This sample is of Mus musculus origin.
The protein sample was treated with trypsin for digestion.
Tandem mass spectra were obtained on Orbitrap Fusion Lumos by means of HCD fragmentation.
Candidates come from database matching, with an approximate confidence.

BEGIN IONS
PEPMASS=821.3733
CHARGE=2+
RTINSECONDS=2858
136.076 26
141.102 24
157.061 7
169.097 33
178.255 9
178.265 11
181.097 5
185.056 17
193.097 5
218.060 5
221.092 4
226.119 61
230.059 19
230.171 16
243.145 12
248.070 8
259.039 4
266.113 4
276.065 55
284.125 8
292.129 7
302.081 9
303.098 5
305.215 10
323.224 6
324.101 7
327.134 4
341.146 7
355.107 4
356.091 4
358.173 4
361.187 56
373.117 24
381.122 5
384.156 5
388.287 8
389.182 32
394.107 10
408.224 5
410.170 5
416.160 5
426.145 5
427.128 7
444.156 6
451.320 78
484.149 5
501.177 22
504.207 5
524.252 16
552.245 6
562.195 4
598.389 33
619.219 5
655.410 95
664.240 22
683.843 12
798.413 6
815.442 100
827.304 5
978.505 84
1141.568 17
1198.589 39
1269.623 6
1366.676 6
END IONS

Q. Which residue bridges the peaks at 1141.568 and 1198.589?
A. Observed difference: 57.021. Matching residue: glycine (G). Residue mass: 57.021.

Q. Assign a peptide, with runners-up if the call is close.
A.
* C[+57.0215]DPAGYYC[+57.0215]GFK[+304.2071] | almost certain, 99%

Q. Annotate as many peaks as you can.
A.
136.076,immonium Y
141.102,int(PA-CO)
169.097,int(PA)
193.097,int(GY-CO)
218.060,int(C[+57.0215]G)
221.092,int(GY)
226.119,int(PAG)
248.070,a2
276.065,b2
284.125,int(DPA)
292.129,int(AGY)
305.215,whole tag
324.101,int(YC[+57.0215])
327.134,int(YY)
341.146,int(DPAG)
355.107,b3-H2O
373.117,b3
381.122,int(YC[+57.0215]G)
384.156,int(GYY)
389.182,int(PAGY)
416.160,a4
426.145,b4-H2O
444.156,b4
451.320,y1
501.177,b5
552.245,int(PAGYY)
598.389,y2
655.410,y3
664.240,b6
683.843,y9++
798.413,y4-NH3
815.442,y4
827.304,b7
978.505,y5
1141.568,y6
1198.589,y7
1269.623,y8
1366.676,y9